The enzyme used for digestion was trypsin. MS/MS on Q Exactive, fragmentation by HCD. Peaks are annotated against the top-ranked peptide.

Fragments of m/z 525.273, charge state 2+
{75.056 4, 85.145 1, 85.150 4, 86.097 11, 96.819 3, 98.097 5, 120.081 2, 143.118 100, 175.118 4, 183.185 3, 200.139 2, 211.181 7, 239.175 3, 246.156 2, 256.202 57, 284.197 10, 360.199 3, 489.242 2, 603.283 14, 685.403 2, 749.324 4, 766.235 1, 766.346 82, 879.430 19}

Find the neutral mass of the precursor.
First m/z − 1.00728, then × 2: 1048.531 Da.

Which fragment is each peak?
immonium L/I at 86.097, a1 at 143.118, y1 at 175.118, y2 at 246.156, a2 at 256.202, b2 at 284.197, y3 at 360.199, y4 at 489.242, y5 at 603.283, y6-NH3 at 749.324, y6 at 766.346, y7 at 879.430

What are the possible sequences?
{"[Carbamidomethyl]-IIYNENAR": 0.85, "something unlisted": 0.15}

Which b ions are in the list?
b2.

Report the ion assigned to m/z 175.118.
m/z 175.118 represents y1, namely the last residue (R), charge 1+.